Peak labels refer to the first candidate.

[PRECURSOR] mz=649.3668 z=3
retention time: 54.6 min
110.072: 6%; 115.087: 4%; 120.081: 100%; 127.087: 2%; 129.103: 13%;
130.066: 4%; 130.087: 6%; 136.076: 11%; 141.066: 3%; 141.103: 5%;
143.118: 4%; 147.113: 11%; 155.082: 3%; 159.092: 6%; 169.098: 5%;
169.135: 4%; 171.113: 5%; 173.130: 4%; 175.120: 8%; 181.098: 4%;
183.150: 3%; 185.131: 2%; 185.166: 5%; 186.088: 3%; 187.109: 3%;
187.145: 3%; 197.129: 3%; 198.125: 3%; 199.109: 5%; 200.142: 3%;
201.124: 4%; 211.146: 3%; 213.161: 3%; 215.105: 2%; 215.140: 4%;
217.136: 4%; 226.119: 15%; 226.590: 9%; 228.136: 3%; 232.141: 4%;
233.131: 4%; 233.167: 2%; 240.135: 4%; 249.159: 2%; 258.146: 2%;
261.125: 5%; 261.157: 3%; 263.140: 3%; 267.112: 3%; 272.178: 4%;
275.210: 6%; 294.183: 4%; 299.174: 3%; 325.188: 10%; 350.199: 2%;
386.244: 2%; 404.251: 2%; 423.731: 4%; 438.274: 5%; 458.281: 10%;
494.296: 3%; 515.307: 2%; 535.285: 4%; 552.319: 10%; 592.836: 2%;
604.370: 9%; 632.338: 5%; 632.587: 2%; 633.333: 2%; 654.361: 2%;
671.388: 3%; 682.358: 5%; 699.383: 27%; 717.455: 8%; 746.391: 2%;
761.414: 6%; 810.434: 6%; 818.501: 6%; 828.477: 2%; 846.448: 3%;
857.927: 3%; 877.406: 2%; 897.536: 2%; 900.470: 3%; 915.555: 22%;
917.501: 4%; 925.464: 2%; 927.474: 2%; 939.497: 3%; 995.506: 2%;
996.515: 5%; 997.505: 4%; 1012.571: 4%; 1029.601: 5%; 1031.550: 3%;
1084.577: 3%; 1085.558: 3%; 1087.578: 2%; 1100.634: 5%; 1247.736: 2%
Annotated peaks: 147.113 y1 +K, 275.210 y2 +K, 404.251 y3 +E, 604.370 y5 +TV, 717.455 y6 +I, 818.501 y7 +T, 915.555 y8 +P, 458.281 y8++, 1029.601 y9 +N, 515.307 y9++, 1100.634 y10 +A, 226.119 b2 +PQ, 325.188 b3 +V, 438.274 b4 +L, 552.319 b5 +N, 699.383 b6 +F, 846.448 b7 +F, 917.501 b8 +A, 1031.550 b9 +N, 129.103 y1-H2O, 130.087 y1-NH3, 386.244 y3-H2O, 897.536 y8-H2O, 1012.571 y9-NH3, 746.391 y13-NH3++, 535.285 b5-NH3, 682.358 b6-NH3, 900.470 b8-NH3, 198.125 a2, 671.388 a6, 171.113 int(PT-CO), 173.130 int(TV-CO), 181.098 int(PT-H2O), 185.166 int(VL-CO), 186.088 int(AN), 187.145 int(TI-CO), 197.129 int(TI-H2O), 199.109 int(PT), 200.142 int(QV-CO), 201.124 int(TV), 213.161 int(VL), 215.140 int(TI), 228.136 int(QV), 240.135 int(EK-H2O), 258.146 int(EK), 120.081 imm(F)
Likeliest peptide: PQVLNFFANPTITVEKK
How sure: firm, 99%
PTMs: none; Molecular formula: C91H144N22O25; Explained intensity: 65%; Bonds covered: 14 of 16; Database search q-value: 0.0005; Termini: one end was not made by the enzyme; Stretches of unproven order: P1-Q2, T13-V14

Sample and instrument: This one is from Arabidopsis thaliana. Sample details: strain: Col-0; genotype: wild type; treatment: 15N metabolic labelling. enzyme=trypsin. Instrument: Orbitrap Exploris 240 (fragmentation by HCD).